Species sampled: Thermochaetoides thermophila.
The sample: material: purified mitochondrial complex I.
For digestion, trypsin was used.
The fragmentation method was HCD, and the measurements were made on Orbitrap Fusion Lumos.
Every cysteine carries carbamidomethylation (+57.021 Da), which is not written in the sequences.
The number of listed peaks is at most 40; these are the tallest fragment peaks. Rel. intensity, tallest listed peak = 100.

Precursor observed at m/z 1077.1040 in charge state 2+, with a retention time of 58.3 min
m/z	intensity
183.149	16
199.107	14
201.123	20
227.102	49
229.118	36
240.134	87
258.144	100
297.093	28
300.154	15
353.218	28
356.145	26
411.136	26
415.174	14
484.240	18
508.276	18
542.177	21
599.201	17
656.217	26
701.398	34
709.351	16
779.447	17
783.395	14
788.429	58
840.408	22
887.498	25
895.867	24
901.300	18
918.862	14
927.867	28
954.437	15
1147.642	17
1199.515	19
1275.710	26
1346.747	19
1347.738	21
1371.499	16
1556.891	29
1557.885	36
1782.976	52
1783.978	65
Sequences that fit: {"GVTIPEPLAGAFLVSPWLSAK": "very likely"}
Molecular formula: C103H161N23O27
Bonds covered: 9 of 20
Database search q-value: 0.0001
Source protein: Alpha/beta hydrolase fold-3 domain-containing protein (CTHT_0018570, G0S2V0)
Position in protein: 255-275
Neutral mass: 2152.193 Da
Fragment assignments:
ion	m/z
y6	701.398
y7 +S	788.429
y8 +V	887.498
y10 +FL	1147.642
y12 +GA	1275.710
y13 +A	1346.747
y15 +PL	1556.891
y17 +PE	1782.976
b3 +GVT	258.144
y2-17	201.123
b3-18	240.134
b4-18	353.218
int(PE-28)	199.107
int(PE)	227.102
int(PEPLA)	508.276
y15 isotope	1557.885
y17 isotope	1783.978